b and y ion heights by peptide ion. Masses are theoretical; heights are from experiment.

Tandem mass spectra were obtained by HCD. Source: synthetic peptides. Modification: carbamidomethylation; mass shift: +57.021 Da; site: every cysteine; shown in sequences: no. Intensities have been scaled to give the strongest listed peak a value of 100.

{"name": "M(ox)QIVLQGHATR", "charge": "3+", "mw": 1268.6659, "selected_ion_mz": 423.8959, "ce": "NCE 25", "ms2": [[175.119,6,"y1"],[242.635,16,"y4^2"],[271.146,12,"y5^2"],[276.101,33,"b2"],[276.167,8,"y2"],[335.175,23,"y6^2"],[347.204,23,"y3"],[389.185,16,"b3"],[391.717,72,"y7^2"],[441.251,100,"y8^2"],[484.263,12,"y4"],[488.254,6,"b4"],[497.793,61,"y9^2"],[541.284,54,"y5"],[561.823,6,"y10^2"],[601.338,2,"b5"],[669.343,38,"y6"],[782.427,32,"y7"],[881.495,9,"y8"]]}

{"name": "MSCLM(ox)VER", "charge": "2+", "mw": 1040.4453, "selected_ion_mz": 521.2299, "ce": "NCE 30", "ms2": [[175.119,21,"y1"],[219.080,27,"b2"],[304.162,18,"y2"],[332.178,4,"y5^2"],[379.110,12,"b3"],[403.230,28,"y3"],[412.194,36,"y6^2"],[455.710,19,"y7^2"],[492.194,2,"b4"],[550.265,58,"y4"],[639.230,1,"b5"],[663.349,73,"y5"],[823.380,72,"y6"],[910.412,100,"y7"]]}

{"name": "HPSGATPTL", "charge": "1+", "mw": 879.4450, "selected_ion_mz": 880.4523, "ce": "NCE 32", "ms2": [[233.150,5,"y2"],[235.119,100,"b2"],[322.151,4,"b3"],[330.202,64,"y3"],[379.172,2,"b4"],[431.250,12,"y4"],[450.210,12,"b5"],[551.257,23,"b6"],[559.309,1,"y6"],[646.341,8,"y7"],[743.393,27,"y8"],[749.358,8,"b8"]]}

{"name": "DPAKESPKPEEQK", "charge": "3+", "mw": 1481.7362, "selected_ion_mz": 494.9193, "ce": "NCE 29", "ms2": [[147.113,5,"y1"],[213.087,9,"b2"],[284.124,7,"b3"],[314.650,9,"b6^2"],[363.177,33,"b7^2"],[428.232,57,"y7^2"],[600.317,13,"y10^2"],[628.294,59,"b6"],[635.836,29,"y11^2"],[758.404,100,"y6"],[855.457,7,"y7"]]}

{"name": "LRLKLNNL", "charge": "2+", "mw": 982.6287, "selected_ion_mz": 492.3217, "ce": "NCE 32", "ms2": [[132.102,16,"y1"],[246.145,20,"y2"],[270.192,18,"b2"],[312.731,6,"b5^2"],[369.753,30,"b6^2"],[383.277,17,"b3"],[426.774,20,"b7^2"],[435.780,100,"y7^2"],[511.371,38,"b4"],[624.456,40,"b5"],[714.451,8,"y6"],[738.498,59,"b6"],[852.541,10,"b7"],[870.552,9,"y7"]]}

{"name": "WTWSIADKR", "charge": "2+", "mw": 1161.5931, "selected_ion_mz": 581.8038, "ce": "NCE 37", "ms2": [[175.119,24,"y1"],[288.134,15,"b2"],[301.685,1,"y5^2"],[303.214,100,"y2"],[345.201,2,"y6^2"],[418.241,4,"y3"],[438.240,3,"y7^2"],[488.764,2,"y8^2"],[489.278,15,"y4"],[602.362,15,"y5"],[689.394,49,"y6"],[875.473,45,"y7"],[976.521,19,"y8"]]}

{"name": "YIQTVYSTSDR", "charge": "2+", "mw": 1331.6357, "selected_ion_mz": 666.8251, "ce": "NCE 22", "ms2": [[175.119,2,"y1"],[277.155,23,"b2"],[290.146,1,"y2"],[377.178,3,"y3"],[405.213,25,"b3"],[478.226,7,"y4"],[506.261,12,"b4"],[528.751,41,"y9^2"],[565.258,23,"y5"],[585.293,3,"y10^2"],[605.329,18,"b5"],[728.321,100,"y6"],[768.393,5,"b6"],[827.389,19,"y7"],[855.425,1,"b7"],[928.437,43,"y8"],[1056.496,39,"y9"]]}